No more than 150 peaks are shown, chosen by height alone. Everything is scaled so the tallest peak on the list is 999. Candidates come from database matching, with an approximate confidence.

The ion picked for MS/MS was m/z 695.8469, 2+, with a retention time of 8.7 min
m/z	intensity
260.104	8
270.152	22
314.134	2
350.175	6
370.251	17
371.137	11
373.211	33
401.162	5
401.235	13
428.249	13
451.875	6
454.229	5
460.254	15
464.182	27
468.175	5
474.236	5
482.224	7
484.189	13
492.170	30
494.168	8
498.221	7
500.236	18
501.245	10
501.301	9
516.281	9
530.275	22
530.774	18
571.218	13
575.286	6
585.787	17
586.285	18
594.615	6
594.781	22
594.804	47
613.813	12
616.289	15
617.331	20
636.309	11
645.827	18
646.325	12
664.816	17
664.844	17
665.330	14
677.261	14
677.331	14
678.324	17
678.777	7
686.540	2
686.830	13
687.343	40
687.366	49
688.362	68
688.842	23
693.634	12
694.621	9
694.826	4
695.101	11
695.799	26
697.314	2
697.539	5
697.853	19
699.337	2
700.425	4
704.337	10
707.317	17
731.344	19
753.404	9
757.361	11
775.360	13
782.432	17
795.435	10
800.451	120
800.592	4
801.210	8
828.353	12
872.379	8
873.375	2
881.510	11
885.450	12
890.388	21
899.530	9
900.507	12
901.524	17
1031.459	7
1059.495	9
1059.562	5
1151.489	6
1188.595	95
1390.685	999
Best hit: TTEC[Carbamidomethyl]VIADKPEK (confidence 0.99)
Mods: carbamidomethylation on C4; Molecular formula: C58H99N15O22S; Calculated monoisotopic mass: 1389.6810 Da; Error: -1.2 ppm; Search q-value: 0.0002; Protein's organism: Akkermansia muciniphila; Termini: one end was not made by the enzyme
Peak identities: y3 373.21; y4 501.30; y6 687.37; y7 800.45; y8 899.53; y9 1059.56; y9(2+) 530.28; y10 1188.60; y10(2+) 594.80; b4 492.17; b6 704.34; b7 775.36; b8 890.39; y7-H2O 782.43; y8-H2O 881.51; y10-H2O(2+) 585.79; y10-NH3(2+) 586.29; y11-H2O(2+) 636.31; b3-H2O 314.13; b7-H2O 757.36; b8-H2O 872.38; a4 464.18; prec-H2O(2+) 686.83; prec-NH3(2+) 687.34; prec 1390.69; int(IADK) 428.25; y9(2+) isotope 530.77; b8-H2O isotope 873.38

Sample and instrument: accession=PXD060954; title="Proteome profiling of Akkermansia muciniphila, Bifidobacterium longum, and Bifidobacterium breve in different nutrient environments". This one is from Akkermansia muciniphila ATCC BAA-835. Sample conditions: strain: ATCC BAA-835; treatment: monoculture; medium: BHI base medium; material: cell pellet; time: 24 h. Protease used: trypsin. Run on timsTOF Pro.